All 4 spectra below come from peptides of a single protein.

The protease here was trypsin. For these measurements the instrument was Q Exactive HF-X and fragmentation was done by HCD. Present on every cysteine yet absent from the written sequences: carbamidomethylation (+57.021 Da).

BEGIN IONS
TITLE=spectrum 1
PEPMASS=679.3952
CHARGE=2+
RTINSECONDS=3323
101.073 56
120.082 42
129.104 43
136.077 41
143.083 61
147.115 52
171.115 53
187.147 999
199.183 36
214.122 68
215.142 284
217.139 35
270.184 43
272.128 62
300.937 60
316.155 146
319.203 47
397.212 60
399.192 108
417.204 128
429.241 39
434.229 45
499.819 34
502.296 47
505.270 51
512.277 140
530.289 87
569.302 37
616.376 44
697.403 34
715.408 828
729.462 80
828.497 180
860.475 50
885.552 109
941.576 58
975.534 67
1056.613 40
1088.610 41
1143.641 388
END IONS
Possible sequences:
#1 TISDLIPLADTAK	near certain
Ion assignments: 147.12 = y1, 319.20 = y3, 434.23 = y4, 505.27 = y5, 715.41 = y7, 828.50 = y8, 941.58 = y9, 1056.61 = y10, 1143.64 = y11, 215.14 = b2, 417.20 = b4, 530.29 = b5, 129.10 = y1-18, 697.40 = y7-18, 399.19 = b4-18, 512.28 = b5-18, 187.15 = a2, 502.30 = a5, 316.16 = int. ISD, 397.21 = int. PLAD, 429.24 = int. ISDL, 569.30 = int. PLADTA

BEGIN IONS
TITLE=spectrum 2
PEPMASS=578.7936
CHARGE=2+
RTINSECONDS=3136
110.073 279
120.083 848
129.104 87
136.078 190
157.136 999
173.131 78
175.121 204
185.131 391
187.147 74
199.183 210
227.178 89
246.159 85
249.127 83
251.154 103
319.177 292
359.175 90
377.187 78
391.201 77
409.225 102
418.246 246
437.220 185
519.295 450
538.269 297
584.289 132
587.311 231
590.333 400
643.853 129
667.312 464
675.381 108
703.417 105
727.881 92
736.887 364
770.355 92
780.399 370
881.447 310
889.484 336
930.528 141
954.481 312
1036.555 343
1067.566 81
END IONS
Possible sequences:
#1 AGFTLEFTDR	near certain
Ion assignments: 175.12 = y1, 391.20 = y3, 538.27 = y4, 667.31 = y5, 780.40 = y6, 881.45 = y7, 377.19 = b4, 359.18 = b4-18, 120.08 = imm(F)

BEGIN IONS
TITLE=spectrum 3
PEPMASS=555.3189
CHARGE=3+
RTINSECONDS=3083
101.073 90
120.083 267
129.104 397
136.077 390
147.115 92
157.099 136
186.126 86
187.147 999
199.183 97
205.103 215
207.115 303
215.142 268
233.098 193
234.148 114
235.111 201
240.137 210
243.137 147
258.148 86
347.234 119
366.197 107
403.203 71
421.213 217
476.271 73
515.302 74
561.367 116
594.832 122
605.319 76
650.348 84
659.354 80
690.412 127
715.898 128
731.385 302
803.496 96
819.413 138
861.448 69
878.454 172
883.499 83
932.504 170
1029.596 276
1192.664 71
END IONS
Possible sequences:
#1 TIEKYPELETILSK	near certain
Ion assignments: 147.12 = y1, 234.15 = y2, 347.23 = y3, 561.37 = y5, 690.41 = y6, 803.50 = y7, 1029.60 = y9, 515.30 = y9(2+), 1192.66 = y10, 215.14 = b2, 861.45 = b7, 659.35 = b11(2+), 715.90 = b12(2+), 129.10 = y1-18, 650.35 = b11-18(2+), 187.15 = a2, 240.14 = int. EK-18, 243.14 = int. IE, 258.15 = int. EK, 403.20 = int. EKY-18, 421.21 = int. EKY, 136.08 = imm(Y)

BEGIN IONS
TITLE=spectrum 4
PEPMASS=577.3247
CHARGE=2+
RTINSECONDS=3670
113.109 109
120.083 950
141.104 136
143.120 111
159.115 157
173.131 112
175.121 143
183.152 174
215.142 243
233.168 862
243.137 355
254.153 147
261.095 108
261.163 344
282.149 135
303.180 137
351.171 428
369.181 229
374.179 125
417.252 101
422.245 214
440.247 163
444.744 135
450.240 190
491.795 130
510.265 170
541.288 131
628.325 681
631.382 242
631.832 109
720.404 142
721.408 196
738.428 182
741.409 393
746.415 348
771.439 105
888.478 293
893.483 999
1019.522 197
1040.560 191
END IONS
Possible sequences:
#1 LFFDTLLER	near certain
Ion assignments: 175.12 = y1, 417.25 = y3, 631.38 = y5, 746.42 = y6, 893.48 = y7, 1040.56 = y8, 261.16 = b2, 233.17 = a2, 215.14 = int. TL, 243.14 = int. LE, 120.08 = imm(F)

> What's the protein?
ABC transporter permease/substrate-binding protein (RAK27_00120, A0AAW9JP06, Carnobacterium maltaromaticum).

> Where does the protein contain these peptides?
LFFDTLLER (3-11), TISDLIPLADTAK (355-367), AGFTLEFTDR (368-377), TIEKYPELETILSK (452-465).

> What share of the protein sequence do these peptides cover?
9% (46 of 505 residues).